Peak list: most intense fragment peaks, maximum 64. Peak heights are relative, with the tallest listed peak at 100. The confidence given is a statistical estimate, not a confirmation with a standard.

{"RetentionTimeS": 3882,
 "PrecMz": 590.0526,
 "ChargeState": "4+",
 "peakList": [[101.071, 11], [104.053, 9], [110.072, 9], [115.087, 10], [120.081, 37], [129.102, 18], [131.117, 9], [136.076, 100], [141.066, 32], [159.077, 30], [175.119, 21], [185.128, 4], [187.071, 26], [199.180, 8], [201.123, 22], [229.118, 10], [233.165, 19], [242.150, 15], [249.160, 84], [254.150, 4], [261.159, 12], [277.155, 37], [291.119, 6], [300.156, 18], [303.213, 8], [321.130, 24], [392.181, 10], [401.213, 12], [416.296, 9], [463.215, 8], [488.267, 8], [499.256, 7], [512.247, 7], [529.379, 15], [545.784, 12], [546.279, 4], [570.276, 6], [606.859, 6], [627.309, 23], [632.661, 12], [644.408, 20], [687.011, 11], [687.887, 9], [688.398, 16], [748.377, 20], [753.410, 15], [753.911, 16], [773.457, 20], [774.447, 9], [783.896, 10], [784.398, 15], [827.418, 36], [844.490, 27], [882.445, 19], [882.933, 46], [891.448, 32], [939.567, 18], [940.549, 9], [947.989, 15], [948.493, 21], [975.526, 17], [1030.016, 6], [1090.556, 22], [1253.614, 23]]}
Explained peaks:
m/z 104.053: Imm-M
m/z 136.076: Imm-Y
m/z 175.119: y1
m/z 185.128: b2
m/z 300.156: b3
m/z 303.213: y2
m/z 392.181: internal DIY
m/z 416.296: y3
m/z 463.215: internal ADIY
m/z 488.267: y8++
m/z 529.379: y4
m/z 545.784: y9++
m/z 627.309: y10++
m/z 644.408: y5
m/z 773.457: y6
m/z 844.490: y7
m/z 882.445: y15-H2O++
m/z 882.933: y15-NH3++
m/z 891.448: y15++
m/z 975.526: y8
m/z 1090.556: y9
m/z 1253.614: y10
Best hit: LADIYIQ[Deamidated]SAKYDMAEDLLKR, likely / LADIYIQSAKYDMAEDLLKR isolated at M+1, unlikely
Either deamidation, or the instrument picked a heavier isotope.
Source protein: Tetratricopeptide repeat protein 21B (TTC21B, Q7Z4L5)

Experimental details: Sample: Homo sapiens. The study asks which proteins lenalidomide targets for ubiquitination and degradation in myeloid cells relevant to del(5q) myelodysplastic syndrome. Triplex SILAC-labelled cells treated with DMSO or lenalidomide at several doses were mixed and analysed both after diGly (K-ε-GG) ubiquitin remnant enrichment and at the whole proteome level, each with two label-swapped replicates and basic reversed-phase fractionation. MS/MS fragmentation: HCD.